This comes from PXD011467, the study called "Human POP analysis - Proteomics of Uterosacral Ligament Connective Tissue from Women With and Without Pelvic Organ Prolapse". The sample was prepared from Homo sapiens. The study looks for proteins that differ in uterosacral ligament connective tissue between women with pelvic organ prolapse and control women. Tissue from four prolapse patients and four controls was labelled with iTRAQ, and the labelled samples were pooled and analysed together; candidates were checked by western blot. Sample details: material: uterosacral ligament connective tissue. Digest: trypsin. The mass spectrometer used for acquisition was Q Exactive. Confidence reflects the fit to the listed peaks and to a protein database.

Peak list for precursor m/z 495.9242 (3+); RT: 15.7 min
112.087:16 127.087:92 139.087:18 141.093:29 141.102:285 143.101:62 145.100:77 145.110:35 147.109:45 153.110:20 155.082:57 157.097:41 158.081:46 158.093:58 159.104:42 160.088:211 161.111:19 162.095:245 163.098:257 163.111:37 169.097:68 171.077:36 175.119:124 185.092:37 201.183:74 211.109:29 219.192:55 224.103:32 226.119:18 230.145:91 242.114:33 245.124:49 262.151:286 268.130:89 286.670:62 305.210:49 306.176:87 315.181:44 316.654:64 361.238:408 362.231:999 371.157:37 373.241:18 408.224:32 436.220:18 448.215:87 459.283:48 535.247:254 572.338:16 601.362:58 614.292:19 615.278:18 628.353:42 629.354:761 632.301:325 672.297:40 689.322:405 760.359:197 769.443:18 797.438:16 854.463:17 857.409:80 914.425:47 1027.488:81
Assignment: (+304.21)-GPP(+15.99)GP(+15.99)QGDP(+15.99)GVR (prob. 40%)
Assigned peaks:
| m/z | ion |
|---|---|
| 112.087 | imm. R-NH3 |
| 158.093 | y(1)-NH3 |
| 175.119 | y(1) |
| 268.130 | int. PP(+15.99)G |
| 305.210 | tag ion |
| 362.231 | b(1) |
| 459.283 | b(2) |
| 572.338 | b(3) |
| 601.362 | a(4) |
| 629.354 | b(4) |
| 857.409 | y(8) |
| 914.425 | y(9) |
| 1027.488 | y(10) |